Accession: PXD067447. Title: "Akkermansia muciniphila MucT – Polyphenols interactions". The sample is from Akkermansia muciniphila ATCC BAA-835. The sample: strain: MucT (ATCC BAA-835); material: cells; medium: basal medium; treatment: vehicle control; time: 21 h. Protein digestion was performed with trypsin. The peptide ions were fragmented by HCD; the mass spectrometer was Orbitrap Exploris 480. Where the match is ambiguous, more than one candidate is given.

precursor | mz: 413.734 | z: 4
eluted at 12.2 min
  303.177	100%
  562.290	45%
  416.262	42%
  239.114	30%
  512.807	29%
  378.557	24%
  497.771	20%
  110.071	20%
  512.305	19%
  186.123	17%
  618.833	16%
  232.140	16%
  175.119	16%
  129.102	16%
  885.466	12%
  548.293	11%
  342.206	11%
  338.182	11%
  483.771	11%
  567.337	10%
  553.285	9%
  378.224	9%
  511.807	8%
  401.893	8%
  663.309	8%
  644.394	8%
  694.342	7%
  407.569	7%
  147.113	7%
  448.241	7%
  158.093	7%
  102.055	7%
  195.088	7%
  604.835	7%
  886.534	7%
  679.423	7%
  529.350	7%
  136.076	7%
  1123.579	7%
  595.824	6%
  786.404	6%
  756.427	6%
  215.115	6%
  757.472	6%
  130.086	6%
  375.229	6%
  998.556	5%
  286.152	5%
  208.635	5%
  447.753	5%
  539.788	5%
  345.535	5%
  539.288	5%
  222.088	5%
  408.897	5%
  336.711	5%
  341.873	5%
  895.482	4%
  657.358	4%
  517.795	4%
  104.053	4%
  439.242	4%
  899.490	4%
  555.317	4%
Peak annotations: 175.119 (y1) | 232.140 (y2) | 303.177 (y3) | 416.262 (y4) | 208.635 (y4^2) | 529.350 (y5) | 239.114 (b2) | 338.182 (b3) | 497.771 (b9^2) | 1123.579 (b10) | 562.290 (b10^2) | 618.833 (b11^2) | 158.093 (y1-NH3) | 215.115 (y2-NH3) | 286.152 (y3-NH3) | 553.285 (b10-H2O^2) | 186.123 (internal-KG) | 102.055 (imm E) | 110.071 (imm H)
Call: THVKKGDEVEIIAGR
Chance of being right: 99%
Also possible: none
Theoretical neutral mass: 1650.9053 Da
Intensity explained: 52%
Bond coverage: 8 of 14
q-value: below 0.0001
From protein: Large ribosomal subunit protein uL24 (rplX, B2UQM2)
Protein's organism: Akkermansia muciniphila